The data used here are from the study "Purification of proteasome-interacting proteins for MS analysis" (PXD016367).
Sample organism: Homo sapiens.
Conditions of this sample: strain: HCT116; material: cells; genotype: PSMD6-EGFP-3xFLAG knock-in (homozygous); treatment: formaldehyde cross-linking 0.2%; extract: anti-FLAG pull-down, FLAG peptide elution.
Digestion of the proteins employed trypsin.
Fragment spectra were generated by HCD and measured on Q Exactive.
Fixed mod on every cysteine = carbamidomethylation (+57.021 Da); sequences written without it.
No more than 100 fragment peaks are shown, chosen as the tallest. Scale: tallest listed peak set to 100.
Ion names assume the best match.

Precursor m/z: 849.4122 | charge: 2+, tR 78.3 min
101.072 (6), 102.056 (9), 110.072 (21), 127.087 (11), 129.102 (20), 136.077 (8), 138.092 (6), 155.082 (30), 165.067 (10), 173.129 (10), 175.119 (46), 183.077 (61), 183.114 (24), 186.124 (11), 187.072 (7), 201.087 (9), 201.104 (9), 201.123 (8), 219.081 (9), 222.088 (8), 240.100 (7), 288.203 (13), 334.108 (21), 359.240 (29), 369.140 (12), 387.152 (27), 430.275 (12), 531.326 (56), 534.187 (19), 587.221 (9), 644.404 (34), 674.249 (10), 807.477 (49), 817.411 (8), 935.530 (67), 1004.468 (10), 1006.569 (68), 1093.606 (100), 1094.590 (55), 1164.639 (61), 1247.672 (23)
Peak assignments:
1093.606: y10
1006.569: y9
935.530: y8
183.077: b2-H2O
1164.639: y11
531.326: y5
807.477: y7
175.119: y1
644.404: y6
359.240: y3
387.152: b4
1247.672: y12-CH4SO
334.108: int. GEM(ox)
534.187: b5
288.203: y2
369.140: b4-H2O
430.275: y4
674.249: b7-H2O
219.081: int. M(ox)A
201.087: b2
102.056: imm(E)
136.077: imm(Y)
817.411: parent-CH4SO++
240.100: b3-H2O
187.072: int. GE
101.072: imm(Q)
ID: (ac)-ASGEM(ox)ASAQYITAALR (probable)
Modified residues: acetylation on the N-terminus and oxidation on M5
Molecular formula: C71H116N20O26S
Precursor error: +0.5 ppm
Explained intensity: 76%
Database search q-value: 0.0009